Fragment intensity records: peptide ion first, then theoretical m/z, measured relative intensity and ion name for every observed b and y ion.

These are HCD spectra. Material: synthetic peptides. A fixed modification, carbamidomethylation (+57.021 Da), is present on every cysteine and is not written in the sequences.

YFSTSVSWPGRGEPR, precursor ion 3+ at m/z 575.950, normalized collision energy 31
(175.119 2) y_1
(272.172 30) y_2
(311.139 9) b_2
(384.709 1) y_7^2
(398.171 2) b_3
(477.749 2) y_8^2
(521.265 7) y_9^2
(570.799 6) y_10^2
(614.315 14) y_11^2
(664.839 14) y_12^2
(708.355 100) y_13^2
(768.411 1) y_7
(781.889 18) y_14^2

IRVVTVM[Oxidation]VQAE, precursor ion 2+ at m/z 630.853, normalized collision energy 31
(148.060 37) y_1
(219.098 57) y_2
(270.192 4) b_2
(334.726 5) b_6^2
(347.156 14) y_3
(369.261 3) b_3
(408.244 100) b_7^2
(446.225 6) y_4
(457.778 23) b_8^2
(468.329 30) b_4
(521.807 10) b_9^2
(557.326 28) b_10^2
(569.377 15) b_5
(593.260 5) y_5
(668.445 62) b_6
(815.481 100) b_7
(914.549 54) b_8
(1042.608 45) b_9
(1113.645 7) b_10

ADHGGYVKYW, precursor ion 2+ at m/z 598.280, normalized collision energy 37
(205.097 87) y_1
(324.130 46) b_3
(368.160 45) y_2
(381.152 17) b_4
(438.173 33) b_5
(496.255 20) y_3
(505.248 11) y_8^2
(601.237 100) b_6
(700.305 58) b_7
(828.400 9) b_8

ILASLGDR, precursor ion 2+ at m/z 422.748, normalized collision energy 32
(175.119 16) y_1
(227.175 20) b_2
(298.213 1) b_3
(347.167 8) y_3
(460.251 6) y_4
(547.283 24) y_5
(618.321 100) y_6
(731.405 23) y_7

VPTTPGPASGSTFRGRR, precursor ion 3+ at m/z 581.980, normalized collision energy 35
(175.119 33) y_1
(197.128 10) b_2
(298.176 4) b_3
(388.242 2) y_3
(399.224 4) b_4
(468.760 1) y_8^2
(512.276 4) y_9^2
(547.794 4) y_10^2
(596.321 15) y_11^2
(624.831 22) y_12^2
(673.358 100) y_13^2
(723.882 17) y_14^2
(774.406 23) y_15^2
(822.932 4) y_16^2

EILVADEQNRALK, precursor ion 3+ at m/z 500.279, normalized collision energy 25
(147.113 2) y_1
(243.134 5) b_2
(356.218 1) b_3
(429.743 5) y_7^2
(487.257 11) y_8^2
(522.775 100) y_9^2
(572.309 56) y_10^2
(628.852 55) y_11^2
(685.394 1) y_12^2
(898.452 2) b_8
(1044.543 1) y_9

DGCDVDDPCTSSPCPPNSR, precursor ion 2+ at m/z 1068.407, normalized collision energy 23
(175.119 6) y_1
(262.151 5) y_2
(333.086 5) b_3
(376.194 1) y_3
(448.113 13) b_4
(473.247 7) y_4
(547.182 29) b_5
(570.299 100) y_5
(662.209 18) b_6
(680.293 6) y_12^2
(730.330 5) y_6
(777.236 67) b_7
(827.383 75) y_7
(844.854 6) y_15^2
(902.367 7) y_16^2
(914.415 45) y_8
(982.383 6) y_17^2
(1001.447 25) y_9
(1010.893 5) y_18^2
(1034.319 11) b_9
(1102.495 13) y_10
(1135.367 13) b_10
(1222.399 18) b_11
(1262.525 2) y_11
(1309.431 25) b_12
(1359.578 66) y_12
(1474.605 14) y_13
(1566.514 22) b_14
(1589.632 15) y_14

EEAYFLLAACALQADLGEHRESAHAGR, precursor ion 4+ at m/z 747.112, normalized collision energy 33
(175.119 15) y_1
(200.107 1) y_6^3
(232.140 4) y_2
(259.092 34) b_2
(303.178 5) y_3
(330.130 26) b_3
(440.236 4) y_4
(440.557 1) y_12^3
(493.193 5) b_4
(510.758 28) y_9^2
(511.274 15) y_5
(545.265 3) y_15^3
(575.279 3) y_10^2
(582.959 2) y_16^3
(598.306 9) y_6
(603.790 17) y_11^2
(606.638 1) y_17^3
(640.261 3) b_5
(659.982 4) y_18^3
(660.332 100) y_12^2
(683.661 4) y_19^3
(707.340 5) y_20^3
(717.845 27) y_13^2
(727.348 7) y_7
(745.035 2) y_21^3
(753.364 68) y_14^2
(817.393 75) y_15^2
(866.429 9) b_7
(873.935 55) y_16^2
(909.454 51) y_17^2
(937.467 3) b_8
(989.469 43) y_18^2
(1008.504 2) b_9
(1020.508 3) y_9
(1024.988 40) y_19^2
(1051.996 4) b_19^2
(1060.506 44) y_20^2
(1117.048 18) y_21^2
(1173.590 4) y_22^2
(1247.124 1) y_23^2
(1319.656 3) y_12

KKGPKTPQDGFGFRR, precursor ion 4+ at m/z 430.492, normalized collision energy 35
(129.102 49) b_2^2
(175.119 18) y_1
(257.197 2) b_2
(268.159 2) y_4^2
(270.187 1) b_5^2
(320.711 3) b_6^2
(360.518 30) y_9^3
(370.204 57) y_6^2
(411.271 6) b_4
(427.717 19) y_7^2
(463.582 1) b_13^3
(469.249 4) y_12^3
(488.257 19) y_13^3
(491.746 23) y_8^2
(530.955 17) y_14^3
(535.310 1) y_4
(539.366 6) b_5
(540.273 100) y_9^2
(590.797 21) y_10^2
(640.414 2) b_6
(654.844 9) y_11^2
(703.370 4) y_12^2
(731.881 9) y_13^2
(739.400 7) y_6
(854.427 2) y_7